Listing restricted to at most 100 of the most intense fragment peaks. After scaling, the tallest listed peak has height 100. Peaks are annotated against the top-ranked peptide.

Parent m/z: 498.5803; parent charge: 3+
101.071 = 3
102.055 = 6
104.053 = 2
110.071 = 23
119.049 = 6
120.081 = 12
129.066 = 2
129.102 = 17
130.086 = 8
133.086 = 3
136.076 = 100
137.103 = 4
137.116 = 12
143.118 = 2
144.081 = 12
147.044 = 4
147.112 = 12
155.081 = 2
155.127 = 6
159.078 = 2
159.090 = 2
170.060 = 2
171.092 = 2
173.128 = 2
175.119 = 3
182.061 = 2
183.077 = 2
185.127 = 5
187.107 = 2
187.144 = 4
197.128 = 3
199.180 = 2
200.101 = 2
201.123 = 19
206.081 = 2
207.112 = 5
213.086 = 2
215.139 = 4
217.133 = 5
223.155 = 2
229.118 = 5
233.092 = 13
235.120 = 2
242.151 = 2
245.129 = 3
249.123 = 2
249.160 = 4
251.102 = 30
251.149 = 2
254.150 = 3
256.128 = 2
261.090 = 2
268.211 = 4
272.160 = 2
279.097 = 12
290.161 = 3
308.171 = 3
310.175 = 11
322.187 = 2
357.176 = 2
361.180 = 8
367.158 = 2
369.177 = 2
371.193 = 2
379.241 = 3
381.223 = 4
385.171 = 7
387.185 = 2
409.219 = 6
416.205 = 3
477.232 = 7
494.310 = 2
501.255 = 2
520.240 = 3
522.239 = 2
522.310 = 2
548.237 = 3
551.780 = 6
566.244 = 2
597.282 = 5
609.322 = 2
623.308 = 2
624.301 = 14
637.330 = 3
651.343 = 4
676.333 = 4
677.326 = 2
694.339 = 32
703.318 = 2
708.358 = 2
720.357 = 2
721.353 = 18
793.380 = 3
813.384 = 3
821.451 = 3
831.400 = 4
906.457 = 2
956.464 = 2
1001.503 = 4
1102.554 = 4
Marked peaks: 147.112 -> y1; 310.175 -> y2; 597.282 -> y5; 694.339 -> y6; 831.400 -> y7; 416.205 -> y7++; 1001.503 -> y9; 501.255 -> y9++; 1102.554 -> y10; 551.780 -> y10++; 279.097 -> b2; 129.102 -> y1-H2O; 130.086 -> y1-NH3; 676.333 -> y6-H2O; 813.384 -> y7-H2O; 261.090 -> b2-H2O; 251.102 -> a2; 155.081 -> int. PG; 159.078 -> int. TG; 187.144 -> int. IT-CO; 197.128 -> int. IT-H2O; 201.123 -> int. DI-CO; 215.139 -> int. IT; 223.155 -> int. LH-CO; 229.118 -> int. DI; 235.120 -> int. HP; 251.149 -> int. LH; 254.150 -> int. ITG-H2O; 256.128 -> int. PGT; 272.160 -> int. ITG; 308.171 -> int. GLH; 385.171 -> int. PGTE; 387.185 -> int. DITG; 409.219 -> int. TGLH; 548.237 -> int. PGTEY; 102.055 -> imm. E; 110.071 -> imm. H; 136.076 -> imm. Y
Top hit: YDITGLHPGTEYK
Chance of being right: 99%
Lower-ranked matches: none in contention
Modified residues: none
Monoisotopic mass: 1492.7198 Da
Matched intensity: 60%
Backbone bonds with an ion: 8 of 12
Taxon: Homo sapiens
Neutral mass: 1492.719 Da
Residues whose order the peaks leave open: Y1-D2, G5-L6, G9-E11

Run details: Sample: Homo sapiens. Sample conditions: material: breast tumour tissue (FFPE) spiked with super-SILAC mix. The peptides come from proteins digested with trypsin. MS/MS fragmentation: HCD.